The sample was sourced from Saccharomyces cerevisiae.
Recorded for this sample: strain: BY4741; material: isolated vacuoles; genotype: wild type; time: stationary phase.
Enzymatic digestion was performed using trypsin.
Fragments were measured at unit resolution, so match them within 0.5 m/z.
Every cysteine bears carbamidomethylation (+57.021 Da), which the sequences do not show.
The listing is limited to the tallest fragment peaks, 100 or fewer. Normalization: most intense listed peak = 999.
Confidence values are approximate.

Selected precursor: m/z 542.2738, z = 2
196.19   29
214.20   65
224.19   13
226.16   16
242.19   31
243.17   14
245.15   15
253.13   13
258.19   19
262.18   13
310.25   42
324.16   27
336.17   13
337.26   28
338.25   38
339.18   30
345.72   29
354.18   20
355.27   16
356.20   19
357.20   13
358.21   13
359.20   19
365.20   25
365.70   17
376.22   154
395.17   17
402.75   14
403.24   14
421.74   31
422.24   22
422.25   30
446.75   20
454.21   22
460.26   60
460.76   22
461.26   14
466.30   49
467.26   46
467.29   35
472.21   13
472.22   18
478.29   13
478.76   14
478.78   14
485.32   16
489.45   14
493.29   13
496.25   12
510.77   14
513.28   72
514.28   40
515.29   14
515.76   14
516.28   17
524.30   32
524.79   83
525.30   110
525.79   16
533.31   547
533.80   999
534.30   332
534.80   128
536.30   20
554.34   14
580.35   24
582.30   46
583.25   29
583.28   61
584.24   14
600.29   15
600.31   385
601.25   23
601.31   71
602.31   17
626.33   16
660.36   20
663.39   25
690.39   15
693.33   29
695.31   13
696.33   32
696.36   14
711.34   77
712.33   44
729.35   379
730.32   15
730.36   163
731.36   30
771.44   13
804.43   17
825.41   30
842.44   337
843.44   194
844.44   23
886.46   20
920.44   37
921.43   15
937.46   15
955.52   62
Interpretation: QLLESHNDK (99%)
Molecular formula: C45H74N14O17; Precursor mass error: -2.4 ppm; Intensity explained: 45%; Bonds covered: 6 of 8; Source protein: Vacuolar protein 8 (VAC8, P39968); Residues: 490-498; Organism: Saccharomyces cerevisiae; Measured neutral mass: 1082.533 Da; Specificity: one end was not made by the enzyme; Stretches of unproven order: N7-K9
Peaks accounted for: a2 at 214.20, b2 at 242.19, b3-H2O at 337.26, b3-NH3 at 338.25, y6^2 at 365.20, y3 at 376.22, y7^2 at 421.74, b4-H2O at 466.30, y4 at 513.28, precursor-H2O^2 at 533.31, y5-H2O at 582.30, y5-NH3 at 583.28, y5-NH3 M+1 at 584.24, y5 at 600.31, y5 M+1 at 601.25, y6-H2O at 711.34, y6 at 729.35, y6 M+1 at 730.32, y7-NH3 at 825.41, y7 at 842.44, y7 M+1 at 843.44, b8-NH3 at 920.44, b8-NH3 M+1 at 921.43, y8 at 955.52